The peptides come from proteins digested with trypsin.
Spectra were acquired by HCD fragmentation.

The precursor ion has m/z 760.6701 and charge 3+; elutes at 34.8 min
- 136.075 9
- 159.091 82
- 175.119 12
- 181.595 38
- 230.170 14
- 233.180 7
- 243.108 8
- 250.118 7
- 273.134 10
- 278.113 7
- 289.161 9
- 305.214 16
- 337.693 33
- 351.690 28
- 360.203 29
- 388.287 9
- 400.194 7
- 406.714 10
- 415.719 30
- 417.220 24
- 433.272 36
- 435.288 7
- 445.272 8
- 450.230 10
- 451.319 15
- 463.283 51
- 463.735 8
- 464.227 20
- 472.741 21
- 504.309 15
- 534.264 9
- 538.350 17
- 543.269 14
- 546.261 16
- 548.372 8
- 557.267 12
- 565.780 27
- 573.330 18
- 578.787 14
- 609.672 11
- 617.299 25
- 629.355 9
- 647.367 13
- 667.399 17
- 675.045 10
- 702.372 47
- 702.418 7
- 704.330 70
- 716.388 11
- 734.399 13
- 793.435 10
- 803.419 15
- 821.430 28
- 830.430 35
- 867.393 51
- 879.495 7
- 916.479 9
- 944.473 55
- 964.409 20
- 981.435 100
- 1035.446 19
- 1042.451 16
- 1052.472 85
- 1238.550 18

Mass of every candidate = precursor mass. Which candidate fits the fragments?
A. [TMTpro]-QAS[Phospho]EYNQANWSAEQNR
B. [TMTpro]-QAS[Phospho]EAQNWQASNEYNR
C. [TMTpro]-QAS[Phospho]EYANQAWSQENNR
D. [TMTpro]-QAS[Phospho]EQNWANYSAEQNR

D

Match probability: 99%
Annotated peaks: 981.435 y8; 1052.472 y9; 159.091 Imm-W; 704.330 y6; 944.473 b6-H3PO4; 867.393 y7; 702.372 b4-H3PO4; 433.272 b1; 830.430 b5-H3PO4; 617.299 y5; 417.220 y3; 964.409 y8-NH3; 1035.446 y9-NH3; 1238.550 y10; 573.330 b3-H3PO4; 1042.451 b6; 546.261 y4; 305.214 whole tag; 504.309 b2; 175.119 y1; 136.075 Imm-Y; 289.161 y2; 243.108 internal QN; 400.194 y3-NH3; 278.113 internal NY; 250.118 internal NY-CO